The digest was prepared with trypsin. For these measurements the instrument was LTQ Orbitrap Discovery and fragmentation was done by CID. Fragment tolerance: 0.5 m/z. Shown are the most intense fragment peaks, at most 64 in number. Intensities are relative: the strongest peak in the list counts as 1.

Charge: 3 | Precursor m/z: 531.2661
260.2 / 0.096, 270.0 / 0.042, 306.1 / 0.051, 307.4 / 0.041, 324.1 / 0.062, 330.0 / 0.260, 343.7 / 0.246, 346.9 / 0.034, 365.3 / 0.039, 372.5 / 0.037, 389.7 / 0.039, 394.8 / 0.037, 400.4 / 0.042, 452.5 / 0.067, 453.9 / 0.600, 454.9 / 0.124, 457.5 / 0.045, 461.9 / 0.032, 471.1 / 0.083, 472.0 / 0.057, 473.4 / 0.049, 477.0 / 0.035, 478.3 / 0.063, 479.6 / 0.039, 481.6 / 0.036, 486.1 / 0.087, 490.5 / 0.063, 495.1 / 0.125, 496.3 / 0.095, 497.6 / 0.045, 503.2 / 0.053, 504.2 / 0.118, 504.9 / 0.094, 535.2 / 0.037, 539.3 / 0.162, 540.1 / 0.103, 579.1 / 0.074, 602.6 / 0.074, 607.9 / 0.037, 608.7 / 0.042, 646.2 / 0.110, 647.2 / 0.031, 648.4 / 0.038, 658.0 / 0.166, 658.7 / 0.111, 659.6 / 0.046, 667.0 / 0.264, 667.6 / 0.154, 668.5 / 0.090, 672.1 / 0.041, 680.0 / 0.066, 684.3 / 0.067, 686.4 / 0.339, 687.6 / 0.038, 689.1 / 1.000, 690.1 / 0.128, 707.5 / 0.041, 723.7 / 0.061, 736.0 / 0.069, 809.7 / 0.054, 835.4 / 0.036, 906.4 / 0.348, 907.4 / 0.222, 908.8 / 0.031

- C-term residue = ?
  Lysine, i.e. K.

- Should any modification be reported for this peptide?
  None.

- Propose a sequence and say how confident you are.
  #1 SKGEHFPYEQEIK 0.99

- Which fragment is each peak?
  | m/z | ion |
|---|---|
| 260.2 | y2 |
| 343.7 | b6²⁺ |
| 453.9 | y7²⁺ |
| 539.3 | b5 |
| 646.2 | y5 |
| 647.2 | y5 isotope |
| 658.0 | b11-H2O²⁺ |
| 667.0 | b11²⁺ |
| 686.4 | b6 |
| 687.6 | b6 isotope |
| 689.1 | y11²⁺ |
| 906.4 | y7 |
| 907.4 | y7 isotope |

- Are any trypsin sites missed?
  1, C-terminal to K2.

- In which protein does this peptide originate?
  Ryanodine receptor 2 (Ryr2, E9Q401), residues 2948 to 2960.